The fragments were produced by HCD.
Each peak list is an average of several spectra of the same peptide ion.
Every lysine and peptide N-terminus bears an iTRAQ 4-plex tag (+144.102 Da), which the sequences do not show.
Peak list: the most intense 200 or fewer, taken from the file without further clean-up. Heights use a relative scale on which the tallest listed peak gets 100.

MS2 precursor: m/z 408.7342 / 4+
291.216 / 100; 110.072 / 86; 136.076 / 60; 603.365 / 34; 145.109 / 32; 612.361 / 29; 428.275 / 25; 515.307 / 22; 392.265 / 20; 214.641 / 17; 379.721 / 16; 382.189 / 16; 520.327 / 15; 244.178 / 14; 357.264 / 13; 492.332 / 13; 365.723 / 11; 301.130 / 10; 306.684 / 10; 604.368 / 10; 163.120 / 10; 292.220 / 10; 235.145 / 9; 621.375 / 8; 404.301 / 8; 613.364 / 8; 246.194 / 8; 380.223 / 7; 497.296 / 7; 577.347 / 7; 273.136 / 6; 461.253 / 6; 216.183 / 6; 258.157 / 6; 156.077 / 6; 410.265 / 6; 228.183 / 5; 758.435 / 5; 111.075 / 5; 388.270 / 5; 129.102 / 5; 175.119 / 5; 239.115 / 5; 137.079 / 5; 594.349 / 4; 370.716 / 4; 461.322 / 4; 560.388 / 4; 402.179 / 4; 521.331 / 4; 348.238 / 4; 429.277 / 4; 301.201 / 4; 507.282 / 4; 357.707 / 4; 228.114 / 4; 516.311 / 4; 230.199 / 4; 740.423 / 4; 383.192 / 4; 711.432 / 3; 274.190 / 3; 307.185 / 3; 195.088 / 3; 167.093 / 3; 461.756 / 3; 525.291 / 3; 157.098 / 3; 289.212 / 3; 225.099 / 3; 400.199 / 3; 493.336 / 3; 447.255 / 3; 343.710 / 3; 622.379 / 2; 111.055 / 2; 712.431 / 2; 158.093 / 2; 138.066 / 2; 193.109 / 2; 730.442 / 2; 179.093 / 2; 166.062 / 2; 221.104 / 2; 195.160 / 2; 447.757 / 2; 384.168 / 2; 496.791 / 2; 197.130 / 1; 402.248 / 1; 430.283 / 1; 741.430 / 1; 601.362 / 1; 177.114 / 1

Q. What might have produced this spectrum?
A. {"VLYTHYVPSHK": 0.99}

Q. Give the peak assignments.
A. 291.216 [y(1)] | 428.275 [y(2)] | 214.641 [y(2) 2+] | 515.307 [y(3)] | 258.157 [y(3) 2+] | 612.361 [y(4)] | 306.684 [y(4) 2+] | 711.432 [y(5)] | 244.178 [b(1)] | 357.264 [b(2)] | 520.327 [b(3)] | 621.375 [b(4)] | 758.435 [b(5)] | 379.721 [b(5) 2+] | 461.253 [b(6) 2+] | 274.190 [y(1)-NH3] | 410.265 [y(2)-H2O] | 497.296 [y(3)-H2O] | 594.349 [y(4)-H2O] | 603.365 [b(4)-H2O] | 740.423 [b(5)-H2O] | 370.716 [b(5)-H2O 2+] | 216.183 [a(1)] | 492.332 [a(3)] | 730.442 [a(5)] | 197.130 [internal-VP] | 221.104 [internal-TH-H2O] | 225.099 [internal-SH] | 239.115 [internal-TH] | 273.136 [internal-HY-CO] | 301.130 [internal-HY] | 384.168 [internal-YTH-H2O] | 400.199 [internal-HYV] | 402.179 [internal-YTH] | 110.072 [H immonium] | 136.076 [Y immonium] | 145.109 [whole tag] | 111.075 [H immonium isotope] | 137.079 [Y immonium isotope] | 292.220 [y(1) isotope] | 307.185 [y(4) 2+ isotope] | 380.223 [b(5) 2+ isotope] | 429.277 [y(2) isotope] | 430.283 [y(2) 2nd isotope] | 461.756 [b(6) 2+ isotope] | 493.336 [a(3) isotope] | 516.311 [y(3) isotope] | 521.331 [b(3) isotope] | 604.368 [b(4)-H2O isotope] | 613.364 [y(4) isotope] | 622.379 [b(4) isotope] | 712.431 [y(5) isotope] | 741.430 [b(5)-H2O isotope]

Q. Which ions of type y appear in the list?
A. y1, y2, y3, y4 and y5.

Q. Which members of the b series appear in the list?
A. b1, b2, b3, b4, b5 and b6.

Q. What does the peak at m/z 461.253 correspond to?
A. That's b(6) 2+ at m/z 461.253, in other words the first 6 residues (VLYTHY), charge 2+.